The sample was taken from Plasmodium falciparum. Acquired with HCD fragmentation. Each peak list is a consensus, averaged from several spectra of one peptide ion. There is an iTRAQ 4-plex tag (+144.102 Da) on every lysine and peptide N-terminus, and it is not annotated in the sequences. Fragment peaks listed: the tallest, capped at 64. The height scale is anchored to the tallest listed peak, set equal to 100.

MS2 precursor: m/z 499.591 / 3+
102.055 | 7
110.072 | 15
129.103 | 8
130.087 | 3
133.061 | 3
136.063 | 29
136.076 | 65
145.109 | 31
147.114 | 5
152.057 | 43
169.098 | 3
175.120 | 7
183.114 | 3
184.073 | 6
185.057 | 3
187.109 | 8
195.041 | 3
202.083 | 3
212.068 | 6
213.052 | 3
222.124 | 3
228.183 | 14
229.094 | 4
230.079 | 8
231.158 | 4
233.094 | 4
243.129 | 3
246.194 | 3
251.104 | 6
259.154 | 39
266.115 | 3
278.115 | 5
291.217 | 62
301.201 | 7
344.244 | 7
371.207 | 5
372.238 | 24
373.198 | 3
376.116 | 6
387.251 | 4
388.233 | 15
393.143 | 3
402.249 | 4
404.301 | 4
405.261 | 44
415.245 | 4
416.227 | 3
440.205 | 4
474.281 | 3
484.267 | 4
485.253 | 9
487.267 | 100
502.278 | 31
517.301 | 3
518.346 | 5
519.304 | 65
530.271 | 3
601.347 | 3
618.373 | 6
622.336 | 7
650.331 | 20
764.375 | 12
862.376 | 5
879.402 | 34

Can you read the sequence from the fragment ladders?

Neutral mass 1495.751 Da (precursor m/z 499.591, 3+).

y series | from C-terminus | start H2O + H+ (19.018):
y1 291.217: +272.199 = K(+144.10)
y2 405.261: +114.044 = N
y3 519.304: +114.043 = N
y4 618.373: +99.069 = V
Between the last y ion and the whole peptide (MH+): 878.39 = residues left unassigned

b ions in order from the N-terminus, measured from a proton (1.007):
b1 259.154: +258.147 = N with the terminal +144.10
b2 372.238: +113.084 = L/I
b3 487.267: +115.029 = D
b4 650.331: +163.064 = Y
b5 764.375: +114.044 = N
b6 879.402: +115.027 = D

The matched peptide reads NIDYNDVNNK and has a calculated mass of 1495.751 Da. The mass differences alone cannot distinguish L from I.

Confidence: 0.99
Matched peaks: b3 = 487.267, imm(Y) = 136.076, y3 = 519.304, y1 = 291.217, y2 = 405.261, b1 = 259.154, b6 = 879.402, whole tag = 145.109, y3-NH3 = 502.278, b2 = 372.238, b4 = 650.331, y2-NH3 = 388.233, b5 = 764.375, int ND = 230.079, a2 = 344.244, a4 = 622.336, y4 = 618.373, int YN = 278.115, b6-NH3 = 862.376, a1 = 231.158, y2-H2O = 387.251, int NN = 229.094, int ND-CO = 202.083, int DYN = 393.143, y4-NH3 = 601.347